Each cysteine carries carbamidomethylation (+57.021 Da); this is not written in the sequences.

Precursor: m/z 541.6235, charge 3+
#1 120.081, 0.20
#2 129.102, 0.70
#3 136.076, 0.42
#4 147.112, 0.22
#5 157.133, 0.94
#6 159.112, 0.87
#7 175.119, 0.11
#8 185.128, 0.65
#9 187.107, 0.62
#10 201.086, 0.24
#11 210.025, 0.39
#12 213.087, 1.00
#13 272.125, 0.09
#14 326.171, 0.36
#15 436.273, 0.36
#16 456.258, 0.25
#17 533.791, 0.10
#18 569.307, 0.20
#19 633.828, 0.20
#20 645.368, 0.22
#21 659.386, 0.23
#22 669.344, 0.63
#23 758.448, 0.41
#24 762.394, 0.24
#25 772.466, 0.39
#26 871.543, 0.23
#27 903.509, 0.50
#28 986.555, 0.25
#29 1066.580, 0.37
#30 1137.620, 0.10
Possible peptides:
  VSVAEAYMLENKIR, very high, 99%
Calculated mass: 1621.8498 Da; Error: -0.7 ppm; Intensity explained: 46%; Bond coverage: 10 of 13; Protein: Arabinose 5-phosphate isomerase (PP_1806, Q88LX1); Neutral mass: 1621.849 Da; Order not shown by the fragments: E10-I13
Marked peaks:
136.076 → Y immonium
159.112 → a2+
175.119 → y1+
187.107 → b2+
201.086 → int(AE)
272.125 → int(AEA)
533.791 → y8++
569.307 → y9++
633.828 → y10++
659.386 → y5+
669.344 → y11++
762.394 → y13++
772.466 → y6+
903.509 → y7+
1066.580 → y8+
1137.620 → y9+

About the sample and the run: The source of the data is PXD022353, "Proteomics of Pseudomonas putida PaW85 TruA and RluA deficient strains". The analysed material came from Pseudomonas putida KT2440. Experimental condition: strain: PaW85 (KT2440 isogenic); material: whole cells; genotype: truA deletion; medium: M9 glucose + casamino acids; time: mid-log phase. Proteolysis: trypsin. The experiment used LTQ Orbitrap XL as its mass spectrometer.